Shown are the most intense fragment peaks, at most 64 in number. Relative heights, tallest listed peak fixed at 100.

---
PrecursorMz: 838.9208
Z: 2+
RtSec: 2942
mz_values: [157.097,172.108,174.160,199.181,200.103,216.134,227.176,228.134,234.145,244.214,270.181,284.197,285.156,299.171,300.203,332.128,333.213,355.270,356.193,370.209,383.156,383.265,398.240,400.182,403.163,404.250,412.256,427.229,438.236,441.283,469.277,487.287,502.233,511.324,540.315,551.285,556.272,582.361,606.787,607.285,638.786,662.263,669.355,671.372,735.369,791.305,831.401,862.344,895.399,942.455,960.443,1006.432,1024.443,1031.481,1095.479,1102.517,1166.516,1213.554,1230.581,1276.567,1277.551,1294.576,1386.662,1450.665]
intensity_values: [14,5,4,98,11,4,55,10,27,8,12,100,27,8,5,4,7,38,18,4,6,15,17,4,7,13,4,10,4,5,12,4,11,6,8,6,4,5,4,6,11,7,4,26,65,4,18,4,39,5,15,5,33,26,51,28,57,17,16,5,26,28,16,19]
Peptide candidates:
1. IIGVQAAEC[Carbamidomethyl]PSM[Oxidation]AVSK: 99%
Modified residues: carbamidomethylation on C9 and oxidation on M12
Precursor error: -0.2 ppm
Intensity explained: 89%
Observed mass: 1675.827 Da
Peak annotations: 284.197 [b3]; 199.181 [a2]; 735.369 [y7]; 1166.516 [y11]; 227.176 [b2]; 1095.479 [y10]; 895.399 [y8]; 355.270 [a4]; 1024.443 [y9]; 1294.576 [y12]; 1102.517 [y11-CH4SO]; 234.145 [y2]; 285.156 [internal GVQ]; 671.372 [y7-CH4SO]; 1277.551 [y12-NH3]; 1031.481 [y10-CH4SO]; 1450.665 [y14]; 356.193 [internal GVQA]; 831.401 [y8-CH4SO]; 398.240 [internal IGVQ]; 1230.581 [y12-CH4SO]; 1386.662 [y14-CH4SO]; 383.265 [b4]; 960.443 [y9-CH4SO]; 157.097 [internal GV]; 404.250 [y4]; 270.181 [internal IGV]; 502.233 [internal PSM[Oxidation]AV]; 200.103 [internal QA]; 638.786 [y12-H2O++]; 228.134 [internal VQ]; 299.171 [internal VQA]; 403.163 [internal PSM[Oxidation]A]; 333.213 [y3]; 551.285 [y5]; 511.324 [b5]; 1006.432 [y9-H2O]; 1276.567 [y12-H2O]; 582.361 [b6]; 172.108 [internal QA-CO]; 400.182 [internal QAAE]; 487.287 [y5-CH4SO]; 332.128 [internal PSM[Oxidation]]; 370.209 [internal VQAA]; 216.134 [y2-H2O]

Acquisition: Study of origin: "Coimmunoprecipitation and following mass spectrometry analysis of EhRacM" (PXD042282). Sampled organism(s): Entamoeba histolytica HM-1:IMSS. The sample: strain: HM-1:IMSS; material: trophozoites; genotype: HA-EhRacM overexpression; treatment: DSP crosslinking; medium: BIS medium; extract: anti-HA co-immunoprecipitation eluate. Digestion enzyme: trypsin. Data were collected on Orbitrap Fusion Lumos.